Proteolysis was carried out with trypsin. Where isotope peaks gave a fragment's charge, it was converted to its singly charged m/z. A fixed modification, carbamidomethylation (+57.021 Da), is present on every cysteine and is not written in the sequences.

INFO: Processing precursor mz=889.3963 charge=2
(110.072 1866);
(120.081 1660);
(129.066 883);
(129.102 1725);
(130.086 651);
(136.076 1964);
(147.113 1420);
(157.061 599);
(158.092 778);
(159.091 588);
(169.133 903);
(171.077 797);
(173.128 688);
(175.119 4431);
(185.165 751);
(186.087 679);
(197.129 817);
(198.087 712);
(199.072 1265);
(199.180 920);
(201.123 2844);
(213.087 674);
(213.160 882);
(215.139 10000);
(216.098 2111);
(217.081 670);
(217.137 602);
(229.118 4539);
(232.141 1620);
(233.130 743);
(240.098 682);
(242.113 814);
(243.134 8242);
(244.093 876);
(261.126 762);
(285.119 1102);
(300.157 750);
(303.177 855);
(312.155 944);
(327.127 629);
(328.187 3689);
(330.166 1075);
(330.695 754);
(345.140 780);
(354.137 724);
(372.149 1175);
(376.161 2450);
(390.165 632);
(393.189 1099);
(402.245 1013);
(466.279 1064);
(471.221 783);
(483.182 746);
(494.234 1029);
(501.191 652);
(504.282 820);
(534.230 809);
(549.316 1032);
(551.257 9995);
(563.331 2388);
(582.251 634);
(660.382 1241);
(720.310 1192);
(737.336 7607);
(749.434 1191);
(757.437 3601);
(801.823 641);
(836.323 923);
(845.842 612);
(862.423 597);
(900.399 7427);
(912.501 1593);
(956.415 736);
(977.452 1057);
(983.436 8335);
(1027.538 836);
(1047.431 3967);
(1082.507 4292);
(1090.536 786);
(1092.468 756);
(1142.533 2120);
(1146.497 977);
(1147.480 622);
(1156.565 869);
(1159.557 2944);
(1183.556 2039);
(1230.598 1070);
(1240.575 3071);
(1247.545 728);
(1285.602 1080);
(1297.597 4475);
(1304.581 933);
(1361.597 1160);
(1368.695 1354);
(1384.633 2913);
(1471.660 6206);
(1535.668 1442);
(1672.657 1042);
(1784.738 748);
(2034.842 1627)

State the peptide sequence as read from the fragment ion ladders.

Since the precursor at m/z 889.3963 has charge 2+, its neutral mass is 1776.778 Da.

Start at 19.018 (water plus a proton) and follow the y series from the C-terminus:
y1 175.119: +156.101 = R
y? 393.189: +218.070 = possibly A + M(+15.99), or M + S
y? 494.234: +101.045 = T
y? 551.257: +57.023 = G
y? 737.336: +186.079 = W
y? 900.399: +163.063 = Y
y? 1047.431: +147.032 = M(+15.99)
y? 1146.497: +99.066 = V
y? 1247.545: +101.048 = T
y? 1304.581: +57.036 = G
y? 1361.597: +57.016 = G
y? 1535.668: +174.071 = a gap consistent with S + S
From the last y ion to the whole peptide (MH+): 242.12 = possibly E + L/I, or N + Q

b fragments, read from the N-terminus, starting with one proton (1.007):
b2 243.134: +242.127 = possibly E + L/I, or K + N
b3 330.166: +87.032 = S

Between the cleavages of b 330.166 and y 1361.597, by the precursor mass: 87.03 = S

So far the sequence reads <gap 242.127>SSGGTVM[+15.9949]YWGT<gap 218.070>R, with masses in place of the unread parts.

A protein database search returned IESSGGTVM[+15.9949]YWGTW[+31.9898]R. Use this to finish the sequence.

IE accounts for the 242.127 gap (calc. 242.127).
W[+31.9898] accounts for the 218.070 gap (calc. 218.069).
Whole peptide: calculated 1776.778 Da, measured 1776.778.

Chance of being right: 0.90
Annotated peaks: 175.119: y(1), 393.189: y(2), 494.234: y(3), 551.257: y(4), 737.336: y(5), 900.399: y(6), 1047.431: y(7), 1146.497: y(8), 1247.545: y(9), 1304.581: y(10), 1361.597: y(11), 1535.668: y(13), 243.134: b(2), 330.166: b(3), 158.092: y(1)-17, 376.161: y(2)-17, 534.230: y(4)-17, 720.310: y(5)-17, 983.436: y(7)-64, 1082.507: y(8)-64, 1183.556: y(9)-64, 1240.575: y(10)-64, 1297.597: y(11)-64, 1384.633: y(12)-64, 1471.660: y(13)-64, 312.155: b(3)-18, 977.452: b(10)-64, 215.139: a(2), 198.087: internal GGT-18, 216.098: internal GGT, 136.076: imm. Y, 159.091: imm. W